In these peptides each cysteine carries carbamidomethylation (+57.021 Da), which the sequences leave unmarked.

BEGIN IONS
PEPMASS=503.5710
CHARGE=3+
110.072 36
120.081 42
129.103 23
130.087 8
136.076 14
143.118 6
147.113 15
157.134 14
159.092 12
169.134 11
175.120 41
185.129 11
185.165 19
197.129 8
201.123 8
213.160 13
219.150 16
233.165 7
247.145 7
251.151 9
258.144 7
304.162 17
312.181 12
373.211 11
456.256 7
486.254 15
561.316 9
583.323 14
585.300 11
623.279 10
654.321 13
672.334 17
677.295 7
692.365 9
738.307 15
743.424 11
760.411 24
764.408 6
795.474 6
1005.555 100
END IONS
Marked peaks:
* 175.120 = y1 +R
* 304.162 = y2 +E
* 623.279 = y5 +GFD
* 738.307 = y6 +D
* 456.256 = b4
* 585.300 = b5 +E
* 672.334 = b6 +S
* 654.321 = b6-H2O
* 120.081 = immonium F
Proposed sequence: RDALESVDGFDER
P(correct): 99%
Mods: none | Precursor error: +0.6 ppm | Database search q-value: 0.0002 | Taxon: Streptomyces rimosus

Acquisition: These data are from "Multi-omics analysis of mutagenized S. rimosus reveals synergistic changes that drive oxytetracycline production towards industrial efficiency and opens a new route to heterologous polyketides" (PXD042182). Organism: Streptomyces rimosus subsp. rimosus. Sample conditions: material: cells. Digestion: trypsin. The mass spectrometer was Q Exactive HF. Fragment peaks have been charge-reduced to 1+ wherever their charge could be determined.